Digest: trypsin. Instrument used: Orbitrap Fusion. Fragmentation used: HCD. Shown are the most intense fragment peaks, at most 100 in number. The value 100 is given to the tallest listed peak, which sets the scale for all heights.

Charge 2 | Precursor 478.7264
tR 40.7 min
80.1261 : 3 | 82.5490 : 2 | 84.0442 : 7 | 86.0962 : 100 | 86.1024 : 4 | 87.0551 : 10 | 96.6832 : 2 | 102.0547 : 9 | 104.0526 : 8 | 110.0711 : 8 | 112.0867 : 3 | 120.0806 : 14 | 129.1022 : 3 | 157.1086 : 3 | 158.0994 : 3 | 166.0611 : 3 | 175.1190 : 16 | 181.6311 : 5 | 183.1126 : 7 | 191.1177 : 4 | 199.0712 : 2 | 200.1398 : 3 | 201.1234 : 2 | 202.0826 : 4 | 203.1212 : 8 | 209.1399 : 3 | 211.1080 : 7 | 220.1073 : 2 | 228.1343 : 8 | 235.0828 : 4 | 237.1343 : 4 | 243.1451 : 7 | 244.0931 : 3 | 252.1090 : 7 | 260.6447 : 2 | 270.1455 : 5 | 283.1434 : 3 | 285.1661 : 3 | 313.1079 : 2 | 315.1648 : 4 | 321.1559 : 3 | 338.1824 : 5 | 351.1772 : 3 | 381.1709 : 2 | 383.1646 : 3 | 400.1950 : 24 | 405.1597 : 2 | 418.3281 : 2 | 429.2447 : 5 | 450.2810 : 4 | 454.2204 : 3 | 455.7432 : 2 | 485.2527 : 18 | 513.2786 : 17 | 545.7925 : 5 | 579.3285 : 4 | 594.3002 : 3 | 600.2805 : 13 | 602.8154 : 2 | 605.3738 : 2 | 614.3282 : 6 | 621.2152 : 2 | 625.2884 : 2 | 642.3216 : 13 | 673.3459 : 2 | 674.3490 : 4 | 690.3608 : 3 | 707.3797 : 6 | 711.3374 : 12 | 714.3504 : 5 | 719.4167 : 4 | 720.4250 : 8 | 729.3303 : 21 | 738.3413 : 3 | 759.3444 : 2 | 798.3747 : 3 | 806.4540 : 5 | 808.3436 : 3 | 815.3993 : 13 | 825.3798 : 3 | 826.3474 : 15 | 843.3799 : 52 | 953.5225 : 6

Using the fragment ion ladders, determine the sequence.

The precursor is at m/z 478.7264, its charge is 2+, and its neutral mass is 955.438 Da.

Beginning at water plus a proton (19.018), read the y ions from the C-terminus:
y1 175.1190: +156.1012 = R
y2 338.1824: +163.0634 = Y
y3 485.2527: +147.0703 = F
y4 600.2805: +115.0278 = D
y5 729.3303: +129.0498 = E
y6 843.3799: +114.0496 = N
Last y ion to whole peptide (MH+): 113.07 = L/I

INEDFYR, calculated mass 955.440 Da, is the peptide that was matched. Caveat: nothing in these steps tells L from I.

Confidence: 99%
What each peak is:
175.12  y1
338.18  y2
485.25  y3
600.28  y4
729.33  y5
843.38  y6
228.13  b2
157.11  y1-H2O
321.16  y2-NH3
826.35  y6-NH3
211.11  b2-NH3
200.14  a2
244.09  internal-NE
84.04  Imm-E-H2O
86.10  Imm-L/I
87.06  Imm-N
102.05  Imm-E
112.09  Imm-R-NH3
120.08  Imm-F